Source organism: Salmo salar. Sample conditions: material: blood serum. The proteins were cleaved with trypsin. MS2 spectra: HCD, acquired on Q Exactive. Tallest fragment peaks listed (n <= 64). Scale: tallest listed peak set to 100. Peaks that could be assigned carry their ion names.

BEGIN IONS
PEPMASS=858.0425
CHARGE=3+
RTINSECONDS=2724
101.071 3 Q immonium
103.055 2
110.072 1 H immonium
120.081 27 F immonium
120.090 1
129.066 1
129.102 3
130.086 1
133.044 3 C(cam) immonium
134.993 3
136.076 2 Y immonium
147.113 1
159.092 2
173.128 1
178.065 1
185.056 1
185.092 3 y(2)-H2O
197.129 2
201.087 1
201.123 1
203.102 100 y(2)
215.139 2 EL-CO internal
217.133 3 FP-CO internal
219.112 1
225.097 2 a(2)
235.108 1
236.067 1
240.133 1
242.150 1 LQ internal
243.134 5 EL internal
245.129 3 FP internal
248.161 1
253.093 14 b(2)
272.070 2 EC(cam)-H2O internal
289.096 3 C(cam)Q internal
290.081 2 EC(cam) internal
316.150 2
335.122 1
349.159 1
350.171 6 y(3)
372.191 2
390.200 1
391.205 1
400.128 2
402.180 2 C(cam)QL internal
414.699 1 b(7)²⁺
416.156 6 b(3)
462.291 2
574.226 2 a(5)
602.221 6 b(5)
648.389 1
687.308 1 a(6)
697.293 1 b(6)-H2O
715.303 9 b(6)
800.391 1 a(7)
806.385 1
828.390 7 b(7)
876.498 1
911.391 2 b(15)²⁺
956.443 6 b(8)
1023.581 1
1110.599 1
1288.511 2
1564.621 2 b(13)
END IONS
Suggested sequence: DHYGELLQGC(cam)DFEKEC(cam)QLFPS
Probability: 0.99
Could also be: none found
Mods: carbamidomethylation on C10 and carbamidomethylation on C16 | Elemental formula: C112H162N28O38S2 | Bonds covered: 10 of 20 | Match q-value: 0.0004 | Protein: Multiple inositol polyphosphate phosphatase 1 (LOC106577007, A0A1S3N460) | Residues: 446-466 | Species: Salmo salar | Precursor neutral mass: 2571.106 Da | Specificity: one end was not made by the enzyme